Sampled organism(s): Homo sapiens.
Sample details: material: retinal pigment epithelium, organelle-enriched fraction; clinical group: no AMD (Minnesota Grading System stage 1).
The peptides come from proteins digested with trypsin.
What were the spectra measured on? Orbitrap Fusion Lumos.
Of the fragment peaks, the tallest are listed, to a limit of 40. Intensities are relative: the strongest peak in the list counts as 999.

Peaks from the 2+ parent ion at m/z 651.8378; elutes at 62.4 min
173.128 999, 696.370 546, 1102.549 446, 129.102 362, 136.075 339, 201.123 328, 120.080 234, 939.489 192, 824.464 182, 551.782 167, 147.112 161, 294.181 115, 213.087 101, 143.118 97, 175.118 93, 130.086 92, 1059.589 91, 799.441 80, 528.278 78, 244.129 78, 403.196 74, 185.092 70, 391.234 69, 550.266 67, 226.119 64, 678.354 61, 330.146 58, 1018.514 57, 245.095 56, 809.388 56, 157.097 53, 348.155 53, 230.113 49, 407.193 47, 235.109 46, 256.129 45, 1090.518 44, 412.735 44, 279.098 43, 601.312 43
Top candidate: TVYDKPASFFK [0.99]
Measured neutral mass: 1301.661 Da
Termini: one end was not made by the enzyme
Labelled peaks: 120.08 Imm-F; 129.10 y1-H2O; 130.09 y1-NH3; 136.08 Imm-Y; 147.11 y1; 173.13 a2; 201.12 b2; 235.11 internal SF; 244.13 internal DK; 256.13 internal PAS; 279.10 internal YD; 294.18 y2; 403.20 internal PASF; 407.19 internal YDK; 412.74 y7++; 528.28 y4; 550.27 internal PASFF; 551.78 y9++; 601.31 y10++; 678.35 y6-H2O; 696.37 y6; 824.46 y7; 939.49 y8; 1102.55 y9